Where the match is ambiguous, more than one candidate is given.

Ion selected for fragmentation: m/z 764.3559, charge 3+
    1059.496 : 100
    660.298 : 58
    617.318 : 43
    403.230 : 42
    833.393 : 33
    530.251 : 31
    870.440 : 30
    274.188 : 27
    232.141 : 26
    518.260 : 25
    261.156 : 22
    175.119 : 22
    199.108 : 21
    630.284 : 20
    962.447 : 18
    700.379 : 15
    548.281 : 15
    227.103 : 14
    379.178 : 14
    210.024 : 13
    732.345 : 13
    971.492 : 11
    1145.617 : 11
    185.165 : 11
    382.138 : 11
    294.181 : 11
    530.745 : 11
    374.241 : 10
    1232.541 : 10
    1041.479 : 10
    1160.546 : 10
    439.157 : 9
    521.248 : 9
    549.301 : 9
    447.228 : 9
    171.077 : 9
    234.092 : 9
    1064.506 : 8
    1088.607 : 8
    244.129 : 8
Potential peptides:
- KVMDDAPLTC[Carbamidomethyl]TPETDVN[Deamidated]EVR (99%)
Mods: carbamidomethylation on C10 and deamidation on N17
Error: +0.1 ppm
Explained intensity: 69%
Backbone bonds with an ion: 14 of 19
From protein: CBS domain-containing protein (Rmet_1135, Q1LPA5)
Organism: Cupriavidus metallidurans
Annotated peaks: 175.119: y1, 199.108: int TP, 227.103: int PE, 274.188: y2, 379.178: b7²⁺, 403.230: y3, 518.260: y4, 521.248: y9-H2O²⁺, 530.251: y9²⁺, 617.318: y5, 660.298: b6, 732.345: y6, 833.393: y7, 870.440: b8, 962.447: y8, 971.492: b9, 1041.479: y9-H2O, 1059.496: y9, 1160.546: y10, 1232.541: b11

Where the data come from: Species sampled: Cupriavidus metallidurans CH34. Conditions of this sample: medium: Tris-buffered mineral salt medium with sodium gluconate. Proteins were subjected to digestion with trypsin. Recorded with HCD fragmentation (instrument: Orbitrap Exploris 480).